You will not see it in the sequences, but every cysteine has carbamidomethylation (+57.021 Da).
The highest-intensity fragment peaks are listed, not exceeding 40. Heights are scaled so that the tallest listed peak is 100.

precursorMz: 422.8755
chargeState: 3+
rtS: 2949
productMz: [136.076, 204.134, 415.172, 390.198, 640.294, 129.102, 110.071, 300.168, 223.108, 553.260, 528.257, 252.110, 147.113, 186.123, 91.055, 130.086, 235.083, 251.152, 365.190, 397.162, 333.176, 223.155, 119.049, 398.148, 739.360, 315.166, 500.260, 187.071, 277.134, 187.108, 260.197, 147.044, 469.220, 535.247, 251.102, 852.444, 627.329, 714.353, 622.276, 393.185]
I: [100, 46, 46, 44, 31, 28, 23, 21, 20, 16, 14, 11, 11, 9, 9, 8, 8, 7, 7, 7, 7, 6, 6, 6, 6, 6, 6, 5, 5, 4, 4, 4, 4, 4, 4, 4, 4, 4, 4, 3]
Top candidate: YNHIVSYGEGK 99%
Mods: none; Elemental formula: C57H83N15O18; Monoisotopic mass: 1265.6041 Da; Error: +0.5 ppm; Intensity explained: 89%; Backbone bonds with an ion: 8 of 10; Protein: Elongation factor 1 beta central acidic region eukaryote domain-containing protein (NEMVEDRAFT_v1g173281, A7SQR0); Location: 56-66; Measured neutral mass: 1265.605 Da; Stretches of unproven order: Y1-H3
Peaks accounted for:
m/z 110.071: Imm-H
m/z 129.102: y1-H2O
m/z 130.086: y1-NH3
m/z 136.076: Imm-Y
m/z 147.113: y1
m/z 186.123: y2-H2O
m/z 187.071: GE internal
m/z 187.108: y2-NH3
m/z 204.134: y2
m/z 223.108: SY-CO internal
m/z 223.155: HI-CO internal
m/z 251.102: SY internal
m/z 251.152: HI internal
m/z 252.110: NH internal
m/z 277.134: y5(2+)
m/z 315.166: y3-H2O
m/z 333.176: y3
m/z 365.190: NHI internal
m/z 390.198: y4
m/z 397.162: b3-H2O
m/z 398.148: b3-NH3
m/z 415.172: b3
m/z 500.260: a4
m/z 528.257: b4
m/z 535.247: y5-H2O
m/z 553.260: y5
m/z 627.329: b5
m/z 640.294: y6
m/z 714.353: b6
m/z 739.360: y7
m/z 852.444: y8

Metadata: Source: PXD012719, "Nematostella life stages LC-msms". Taxon: Nematostella vectensis. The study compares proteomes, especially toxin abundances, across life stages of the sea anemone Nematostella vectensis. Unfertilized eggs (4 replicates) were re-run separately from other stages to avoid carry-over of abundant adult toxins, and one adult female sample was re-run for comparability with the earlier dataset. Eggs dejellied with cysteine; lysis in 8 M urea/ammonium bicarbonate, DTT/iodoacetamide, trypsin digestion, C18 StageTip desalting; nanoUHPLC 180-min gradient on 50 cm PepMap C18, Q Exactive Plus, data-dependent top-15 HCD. Proteins were subjected to digestion with trypsin. Fragmentation used: HCD.